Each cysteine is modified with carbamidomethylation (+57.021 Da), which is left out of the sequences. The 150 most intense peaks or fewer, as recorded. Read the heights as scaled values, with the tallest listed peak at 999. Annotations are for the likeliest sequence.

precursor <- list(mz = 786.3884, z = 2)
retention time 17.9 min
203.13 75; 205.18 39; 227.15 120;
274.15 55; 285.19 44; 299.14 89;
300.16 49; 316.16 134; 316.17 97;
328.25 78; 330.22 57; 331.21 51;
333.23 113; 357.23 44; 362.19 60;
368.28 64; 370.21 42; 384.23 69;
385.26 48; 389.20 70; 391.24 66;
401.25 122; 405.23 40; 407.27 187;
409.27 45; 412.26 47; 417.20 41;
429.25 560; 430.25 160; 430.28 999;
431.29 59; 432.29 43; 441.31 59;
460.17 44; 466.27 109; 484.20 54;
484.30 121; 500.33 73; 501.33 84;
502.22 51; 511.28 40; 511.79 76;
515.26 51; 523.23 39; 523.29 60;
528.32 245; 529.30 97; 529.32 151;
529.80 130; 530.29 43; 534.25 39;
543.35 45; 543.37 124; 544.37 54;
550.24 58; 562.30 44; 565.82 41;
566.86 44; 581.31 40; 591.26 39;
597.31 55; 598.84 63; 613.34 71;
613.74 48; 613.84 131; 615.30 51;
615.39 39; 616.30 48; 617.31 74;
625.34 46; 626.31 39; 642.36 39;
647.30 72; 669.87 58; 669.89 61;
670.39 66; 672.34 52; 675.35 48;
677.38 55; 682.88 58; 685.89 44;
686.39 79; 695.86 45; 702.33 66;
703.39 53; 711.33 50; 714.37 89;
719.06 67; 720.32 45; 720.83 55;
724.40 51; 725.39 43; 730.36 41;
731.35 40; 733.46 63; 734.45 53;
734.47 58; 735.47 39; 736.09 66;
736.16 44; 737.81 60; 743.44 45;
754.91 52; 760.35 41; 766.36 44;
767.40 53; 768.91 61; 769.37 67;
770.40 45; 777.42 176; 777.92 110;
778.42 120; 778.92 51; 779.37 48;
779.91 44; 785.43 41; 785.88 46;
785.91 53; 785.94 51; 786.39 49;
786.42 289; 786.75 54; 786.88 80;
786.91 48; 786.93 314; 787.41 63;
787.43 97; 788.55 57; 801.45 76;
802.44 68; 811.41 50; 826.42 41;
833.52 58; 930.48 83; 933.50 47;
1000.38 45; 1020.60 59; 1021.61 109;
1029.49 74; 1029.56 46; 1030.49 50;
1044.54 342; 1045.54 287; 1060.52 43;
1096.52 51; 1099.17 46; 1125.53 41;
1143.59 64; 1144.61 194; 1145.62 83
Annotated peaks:
m/z 299.14: b3-17
m/z 316.16: b3
m/z 333.23: y2
m/z 401.25: a4 or y6(2+)
m/z 429.25: b4
m/z 430.28: y3
m/z 431.29: y3 isotope
m/z 500.33: a5
m/z 511.28: b5-17
m/z 528.32: b5
m/z 529.30: b5 isotope
m/z 543.37: y4
m/z 544.37: y4 isotope
m/z 625.34: b6-17
m/z 642.36: b6
m/z 672.34: y5
m/z 777.42: precursor-18(2+)
m/z 801.45: y6
m/z 930.48: y7
m/z 1029.49: b9
m/z 1044.54: y8
m/z 1045.54: y8 isotope
m/z 1143.59: y9
Proposed sequence: NSNLVNEEELPWK
Confidence: almost certain, 99%
Modified residues: none
Error: -0.3 ppm
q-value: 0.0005
Organism: Saccharomyces cerevisiae
Specificity: one end was not made by the enzyme
Order not fixed by the main ion series: N1-N3, W12-K13

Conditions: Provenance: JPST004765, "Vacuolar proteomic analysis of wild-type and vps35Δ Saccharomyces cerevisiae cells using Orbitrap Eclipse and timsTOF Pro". Organism of origin: Saccharomyces cerevisiae. Protease: trypsin. Fragments were measured at unit resolution, so match them within 0.5 m/z.